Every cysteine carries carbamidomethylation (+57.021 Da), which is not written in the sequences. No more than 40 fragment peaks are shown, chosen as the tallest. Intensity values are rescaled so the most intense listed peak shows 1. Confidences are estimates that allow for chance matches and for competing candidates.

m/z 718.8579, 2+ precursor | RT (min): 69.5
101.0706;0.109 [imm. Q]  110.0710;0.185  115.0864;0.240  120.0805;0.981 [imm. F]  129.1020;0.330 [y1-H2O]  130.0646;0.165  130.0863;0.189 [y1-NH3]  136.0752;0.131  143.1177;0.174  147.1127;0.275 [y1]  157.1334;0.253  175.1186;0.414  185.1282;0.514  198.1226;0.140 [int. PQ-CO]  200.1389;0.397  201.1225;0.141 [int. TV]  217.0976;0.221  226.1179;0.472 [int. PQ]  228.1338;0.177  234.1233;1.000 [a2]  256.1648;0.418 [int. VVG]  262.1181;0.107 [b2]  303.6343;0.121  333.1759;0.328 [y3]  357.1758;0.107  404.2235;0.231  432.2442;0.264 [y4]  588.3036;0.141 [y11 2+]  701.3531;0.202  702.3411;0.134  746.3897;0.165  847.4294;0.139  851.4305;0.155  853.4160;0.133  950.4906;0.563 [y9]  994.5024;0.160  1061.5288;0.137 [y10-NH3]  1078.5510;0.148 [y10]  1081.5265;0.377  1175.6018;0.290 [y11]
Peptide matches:
  NFPQGFNTVVGEK (prob. 99%)
Mods: none | Molecular formula: C65H97N17O20 | Calculated mass: 1435.7096 Da | Precursor error: -5.8 ppm | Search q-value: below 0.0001 | Source protein: ATP-binding cassette sub-family B member 10, mitochondrial (ABCB10, Q9NRK6) | Residues: 618-630 | Protein's organism: Homo sapiens | Order not shown by the fragments: N1-F2, G5-V9, G11-E12

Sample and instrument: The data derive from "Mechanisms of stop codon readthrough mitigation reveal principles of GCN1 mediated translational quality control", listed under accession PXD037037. The study's record names Caenorhabditis elegans and Homo sapiens. Digestion of the proteins employed trypsin. Fragment spectra were generated by HCD and measured on Q Exactive HF.